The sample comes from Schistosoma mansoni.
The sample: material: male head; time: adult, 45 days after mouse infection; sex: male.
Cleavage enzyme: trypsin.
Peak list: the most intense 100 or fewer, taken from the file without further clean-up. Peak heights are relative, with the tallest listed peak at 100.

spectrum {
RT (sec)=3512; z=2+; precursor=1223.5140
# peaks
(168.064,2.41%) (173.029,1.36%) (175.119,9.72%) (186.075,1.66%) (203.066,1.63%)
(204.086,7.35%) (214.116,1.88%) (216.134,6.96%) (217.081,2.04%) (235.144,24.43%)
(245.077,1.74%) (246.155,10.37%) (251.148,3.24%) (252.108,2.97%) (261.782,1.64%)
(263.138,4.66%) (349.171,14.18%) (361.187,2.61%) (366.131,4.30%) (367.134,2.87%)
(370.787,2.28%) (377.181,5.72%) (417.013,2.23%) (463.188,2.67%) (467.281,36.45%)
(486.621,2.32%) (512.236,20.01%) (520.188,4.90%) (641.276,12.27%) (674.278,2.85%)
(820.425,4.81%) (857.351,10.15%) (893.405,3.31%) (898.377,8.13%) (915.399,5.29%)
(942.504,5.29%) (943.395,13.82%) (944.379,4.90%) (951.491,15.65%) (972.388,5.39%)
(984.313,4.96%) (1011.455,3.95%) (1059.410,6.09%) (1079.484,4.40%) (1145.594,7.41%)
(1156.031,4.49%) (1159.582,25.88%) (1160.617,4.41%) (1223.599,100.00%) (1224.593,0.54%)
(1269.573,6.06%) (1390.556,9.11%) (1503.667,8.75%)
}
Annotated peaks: 216.13: y2-H2O; 235.14: a2; 263.14: b2; 349.17: y3; 366.13: YDS internal; 367.13: DNH internal; 377.18: b3; 512.24: y4; 641.28: y5; 674.28: b6-H2O; 857.35: y7; 915.40: a8; 943.40: b8; 972.39: y8; 1059.41: y9; 1390.56: y12
Best candidate: YVNAEDNHLTETSDTDEYDSK (very high, 99%)
Modifications: none
Elemental formula: C101H148N26O45
Monoisotopic mass: 2445.0092 Da
Cleavages seen: 10 of 20
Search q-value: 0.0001
Measured neutral mass: 2445.013 Da
Order taken from the database: Y1-V2, A4-H8, T10-T12, T15-D16, D19-K21